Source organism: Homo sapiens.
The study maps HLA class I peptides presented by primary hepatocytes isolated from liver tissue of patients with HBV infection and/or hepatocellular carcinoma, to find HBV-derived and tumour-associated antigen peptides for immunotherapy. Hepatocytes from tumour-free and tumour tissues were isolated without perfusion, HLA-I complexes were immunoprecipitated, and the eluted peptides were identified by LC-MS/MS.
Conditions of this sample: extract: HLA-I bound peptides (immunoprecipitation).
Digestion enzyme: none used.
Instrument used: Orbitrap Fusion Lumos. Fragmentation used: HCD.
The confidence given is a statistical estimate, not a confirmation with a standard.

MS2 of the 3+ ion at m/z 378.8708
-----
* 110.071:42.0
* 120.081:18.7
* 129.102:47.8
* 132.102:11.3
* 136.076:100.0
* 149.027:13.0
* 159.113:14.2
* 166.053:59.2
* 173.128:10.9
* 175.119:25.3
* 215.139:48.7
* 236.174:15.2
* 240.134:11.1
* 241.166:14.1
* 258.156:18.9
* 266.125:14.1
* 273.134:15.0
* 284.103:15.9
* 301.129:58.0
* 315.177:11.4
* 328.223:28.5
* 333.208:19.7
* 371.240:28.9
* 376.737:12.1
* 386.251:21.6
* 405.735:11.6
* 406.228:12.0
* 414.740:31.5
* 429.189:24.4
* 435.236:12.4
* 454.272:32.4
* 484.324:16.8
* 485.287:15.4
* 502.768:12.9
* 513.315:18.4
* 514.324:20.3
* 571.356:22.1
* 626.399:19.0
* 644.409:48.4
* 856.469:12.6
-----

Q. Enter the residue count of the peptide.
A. Length: 9 residues.

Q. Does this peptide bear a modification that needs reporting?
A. Yes, specifically oxidation on M9.

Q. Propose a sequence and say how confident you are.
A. {"YHQKSVLIM(+15.99)": "99%"}

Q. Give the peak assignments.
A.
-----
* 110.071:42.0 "imm(H)"
* 120.081:18.7 "unassigned"
* 129.102:47.8 "unassigned"
* 132.102:11.3 "unassigned"
* 136.076:100.0 "imm(Y)"
* 149.027:13.0 "unassigned"
* 159.113:14.2 "unassigned"
* 166.053:59.2 "y1"
* 173.128:10.9 "unassigned"
* 175.119:25.3 "unassigned"
* 215.139:48.7 "y2-CH4SO"
* 236.174:15.2 "unassigned"
* 240.134:11.1 "unassigned"
* 241.166:14.1 "unassigned"
* 258.156:18.9 "unassigned"
* 266.125:14.1 "unassigned"
* 273.134:15.0 "a2"
* 284.103:15.9 "unassigned"
* 301.129:58.0 "b2"
* 315.177:11.4 "unassigned"
* 328.223:28.5 "y3-CH4SO"
* 333.208:19.7 "unassigned"
* 371.240:28.9 "unassigned"
* 376.737:12.1 "unassigned"
* 386.251:21.6 "unassigned"
* 405.735:11.6 "unassigned"
* 406.228:12.0 "unassigned"
* 414.740:31.5 "unassigned"
* 429.189:24.4 "b3"
* 435.236:12.4 "unassigned"
* 454.272:32.4 "unassigned"
* 484.324:16.8 "unassigned"
* 485.287:15.4 "unassigned"
* 502.768:12.9 "unassigned"
* 513.315:18.4 "unassigned"
* 514.324:20.3 "y5-CH4SO"
* 571.356:22.1 "unassigned"
* 626.399:19.0 "unassigned"
* 644.409:48.4 "unassigned"
* 856.469:12.6 "b7"
-----

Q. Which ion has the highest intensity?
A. m/z 136.076 is imm(Y): the immonium ion of tyrosine.